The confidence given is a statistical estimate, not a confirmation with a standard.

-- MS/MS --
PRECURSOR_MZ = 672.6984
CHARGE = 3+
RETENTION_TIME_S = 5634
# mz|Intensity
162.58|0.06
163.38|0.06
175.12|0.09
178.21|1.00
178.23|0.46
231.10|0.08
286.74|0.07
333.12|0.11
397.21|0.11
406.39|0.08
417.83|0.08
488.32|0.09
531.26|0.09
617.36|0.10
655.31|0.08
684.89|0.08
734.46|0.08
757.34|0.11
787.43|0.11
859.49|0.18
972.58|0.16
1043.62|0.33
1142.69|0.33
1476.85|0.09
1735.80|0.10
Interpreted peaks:
175.12,y1
231.10,a2
333.12,int(SNM)
488.32,y4
617.36,y5
787.43,y13++
859.49,y6
972.58,y7
1043.62,y8
1142.69,y9
Sequences that fit: {"EEAISNMVVALK(gg)ELSIR": "99%"}
Mods: a diglycine remnant of ubiquitin on K12
Elemental formula: C86H150N24O29S
Calculated monoisotopic mass: 2015.0721 Da
Bond coverage: 8 of 16

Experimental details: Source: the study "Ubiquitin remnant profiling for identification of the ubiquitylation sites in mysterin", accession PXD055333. Species of origin: Homo sapiens. The sample: strain: HEK293T; material: cells; genotype: mysterin RING finger mutant (H4014N) overexpression; extract: K-ε-GG ubiquitin remnant peptide enrichment. Proteolysis was carried out with trypsin. The spectra come from Orbitrap Fusion Lumos, and fragmentation was by HCD.